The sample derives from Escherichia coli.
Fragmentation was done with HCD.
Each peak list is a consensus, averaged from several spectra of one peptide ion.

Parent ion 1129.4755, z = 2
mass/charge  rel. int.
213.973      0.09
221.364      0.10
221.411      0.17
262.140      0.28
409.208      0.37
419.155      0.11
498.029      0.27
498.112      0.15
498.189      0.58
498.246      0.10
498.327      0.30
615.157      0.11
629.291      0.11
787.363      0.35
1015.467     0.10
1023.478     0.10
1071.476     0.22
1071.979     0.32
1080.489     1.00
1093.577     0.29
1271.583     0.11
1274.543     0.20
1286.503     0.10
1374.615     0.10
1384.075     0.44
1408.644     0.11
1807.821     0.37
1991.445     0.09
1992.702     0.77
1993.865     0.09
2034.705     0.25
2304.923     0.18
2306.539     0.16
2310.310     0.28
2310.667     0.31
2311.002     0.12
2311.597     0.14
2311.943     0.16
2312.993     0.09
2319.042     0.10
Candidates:
- DGYTFVS(+79.97)HQQEVGTGYFDK [0.55]
- DGYT(+79.97)FVSHQQEVGTGYFDK [0.45]
The peaks do not settle the modification site.
Species: Escherichia coli
Fragment annotation, assuming the first:
y2 +DK	262.14
y3 +F	409.21
y5 +GY	629.29
y7 +GT	787.36
y9 +EV	1015.47
y11 +QQ	1271.58
y12 +H	1408.64
b4-H2O	419.16
b11-H3PO4	1274.54
p-H3PO4^2	1080.49